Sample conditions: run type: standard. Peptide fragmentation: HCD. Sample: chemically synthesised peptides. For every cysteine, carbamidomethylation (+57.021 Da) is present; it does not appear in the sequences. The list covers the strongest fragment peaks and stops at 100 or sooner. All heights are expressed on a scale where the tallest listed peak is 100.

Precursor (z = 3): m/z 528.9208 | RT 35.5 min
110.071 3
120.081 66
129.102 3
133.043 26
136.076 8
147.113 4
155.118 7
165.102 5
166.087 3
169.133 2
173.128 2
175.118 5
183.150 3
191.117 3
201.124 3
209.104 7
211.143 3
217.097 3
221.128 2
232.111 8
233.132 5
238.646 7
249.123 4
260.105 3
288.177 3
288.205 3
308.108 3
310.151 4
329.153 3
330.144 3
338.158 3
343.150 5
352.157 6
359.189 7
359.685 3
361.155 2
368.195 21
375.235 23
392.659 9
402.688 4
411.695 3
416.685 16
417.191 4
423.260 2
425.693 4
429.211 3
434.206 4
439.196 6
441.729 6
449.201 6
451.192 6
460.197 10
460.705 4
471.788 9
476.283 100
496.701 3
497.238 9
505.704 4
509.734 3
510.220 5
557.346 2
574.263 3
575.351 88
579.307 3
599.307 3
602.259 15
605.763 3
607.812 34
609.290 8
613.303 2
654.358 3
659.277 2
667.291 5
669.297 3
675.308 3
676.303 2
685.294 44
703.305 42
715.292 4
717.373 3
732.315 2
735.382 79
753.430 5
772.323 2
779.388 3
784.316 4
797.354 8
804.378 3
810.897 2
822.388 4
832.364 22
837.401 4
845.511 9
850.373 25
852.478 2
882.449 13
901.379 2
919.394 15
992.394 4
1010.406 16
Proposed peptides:
1. AHTEYTFCVTSLR (0.99)
Molecular formula: C69H105N19O22S | Monoisotopic mass: 1583.7402 Da | Matched intensity: 73% | Backbone bonds with an ion: 11 of 12
Matched peaks: y1 +R at 175.118 | y2 +L at 288.205 | y3 +S at 375.235 | y4 +T at 476.283 | y4^2 at 238.646 | y5 +V at 575.351 | y5^2 at 288.177 | y6 +C at 735.382 | y6^2 at 368.195 | y7 +F at 882.449 | y7^2 at 441.729 | b2 +AH at 209.104 | b3 +T at 310.151 | b4 +E at 439.196 | b5 +Y at 602.259 | b6 +T at 703.305 | b6^2 at 352.157 | b7 +F at 850.373 | b7^2 at 425.693 | b8 +C at 1010.406 | b8^2 at 505.704 | b10^2 +VT at 605.763 | y5-18 at 557.346 | y6-18 at 717.373 | y6-18^2 at 359.189 | y6-17^2 at 359.685 | b6-18 at 685.294 | b6-18^2 at 343.150 | b7-18 at 832.364 | b7-18^2 at 416.685 | b8-18 at 992.394 | b8-18^2 at 496.701 | a5 at 574.263 | a6 at 675.308 | int VT-28 at 173.128 | int VT at 201.124 | int TF-28 at 221.128 | int CV-28 at 232.111 | int TF at 249.123 | int CV at 260.105 | int FC at 308.108 | int CVT at 361.155 | Imm-H at 110.071 | Imm-F at 120.081 | Imm-C(cam) at 133.043 | Imm-Y at 136.076